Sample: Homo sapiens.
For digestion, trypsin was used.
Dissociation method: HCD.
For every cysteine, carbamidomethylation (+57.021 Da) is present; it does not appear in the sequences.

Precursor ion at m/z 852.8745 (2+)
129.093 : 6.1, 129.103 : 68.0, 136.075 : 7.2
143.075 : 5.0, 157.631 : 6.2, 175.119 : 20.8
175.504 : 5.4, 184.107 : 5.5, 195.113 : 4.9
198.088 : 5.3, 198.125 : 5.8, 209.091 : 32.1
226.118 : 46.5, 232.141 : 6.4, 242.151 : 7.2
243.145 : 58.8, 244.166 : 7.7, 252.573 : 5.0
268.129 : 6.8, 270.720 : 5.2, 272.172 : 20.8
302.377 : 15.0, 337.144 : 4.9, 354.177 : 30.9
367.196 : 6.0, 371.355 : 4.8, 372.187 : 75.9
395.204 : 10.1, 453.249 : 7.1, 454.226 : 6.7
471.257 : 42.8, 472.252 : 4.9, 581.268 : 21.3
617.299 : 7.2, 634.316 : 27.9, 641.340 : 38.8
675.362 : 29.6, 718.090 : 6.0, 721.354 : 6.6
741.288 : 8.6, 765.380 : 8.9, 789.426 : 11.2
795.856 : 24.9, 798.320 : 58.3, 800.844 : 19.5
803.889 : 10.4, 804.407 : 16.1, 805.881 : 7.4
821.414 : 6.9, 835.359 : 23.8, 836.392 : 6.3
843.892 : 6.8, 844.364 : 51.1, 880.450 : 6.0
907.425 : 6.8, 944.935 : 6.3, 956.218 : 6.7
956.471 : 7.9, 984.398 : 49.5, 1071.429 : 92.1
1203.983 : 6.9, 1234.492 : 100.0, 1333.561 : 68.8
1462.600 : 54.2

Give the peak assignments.
y1 +R at 175.119, y2 +G at 232.141, y3 +Y at 395.204, y5 +GE at 581.268, y6 +C at 741.288, y7 +G at 798.320, y8 +W at 984.398, y9 +S at 1071.429, y10 +Y at 1234.492, y11 +V at 1333.561, y12 +E at 1462.600, y13 2+ +K at 795.856, b2 +NK at 243.145, b3 +E at 372.187, b4 +V at 471.257, b5 +Y at 634.316, b6 +S at 721.354, b7 +W at 907.425, b7 2+ at 454.226, b2-NH3 at 226.118, b3-H2O at 354.177, b4-H2O at 453.249, b5-NH3 at 617.299, precursor-NH3 2+ at 844.364, imm(Y) at 136.075

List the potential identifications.
NKEVYSWGCGEYGR [99%]

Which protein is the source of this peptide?
Serine/threonine-protein kinase Nek9 (NEK9, Q8TD19), residues 498 to 511.

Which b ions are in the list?
b2, b3, b4, b5, b6 and b7.

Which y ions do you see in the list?
y1, y2, y3, y5, y6, y7, y8, y9, y10, y11, y12 and y13.